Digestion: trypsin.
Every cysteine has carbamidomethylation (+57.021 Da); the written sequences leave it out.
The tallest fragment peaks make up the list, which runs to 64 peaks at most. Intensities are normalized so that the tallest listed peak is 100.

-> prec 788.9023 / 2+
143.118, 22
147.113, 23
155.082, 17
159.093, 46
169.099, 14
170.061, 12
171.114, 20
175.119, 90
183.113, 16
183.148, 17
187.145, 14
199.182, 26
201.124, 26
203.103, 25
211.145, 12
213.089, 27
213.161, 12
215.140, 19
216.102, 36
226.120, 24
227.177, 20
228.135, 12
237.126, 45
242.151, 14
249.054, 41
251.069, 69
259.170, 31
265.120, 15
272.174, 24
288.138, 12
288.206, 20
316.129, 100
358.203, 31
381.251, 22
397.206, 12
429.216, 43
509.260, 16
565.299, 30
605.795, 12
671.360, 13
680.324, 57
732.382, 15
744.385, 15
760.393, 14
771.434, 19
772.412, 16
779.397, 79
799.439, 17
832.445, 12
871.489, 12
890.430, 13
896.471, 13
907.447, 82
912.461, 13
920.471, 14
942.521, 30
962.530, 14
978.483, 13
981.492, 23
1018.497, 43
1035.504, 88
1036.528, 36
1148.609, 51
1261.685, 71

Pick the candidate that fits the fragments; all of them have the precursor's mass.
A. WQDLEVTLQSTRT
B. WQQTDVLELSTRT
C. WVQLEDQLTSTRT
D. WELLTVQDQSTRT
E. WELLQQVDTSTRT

E: WELLQQVDTSTRT. The number of matched b and y ions is 0 for A, 0 for B, 1 for C, 5 for D and 9 for E.

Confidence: almost certain
Explained peaks: 159.093 -> imm(W), 288.138 -> a2, 316.129 -> b2, 429.216 -> b3, 509.260 -> y9-H2O²⁺, 565.299 -> y5, 680.324 -> y6, 779.397 -> y7, 890.430 -> y8-NH3, 907.447 -> y8, 1018.497 -> y9-NH3, 1035.504 -> y9, 1148.609 -> y10, 1261.685 -> y11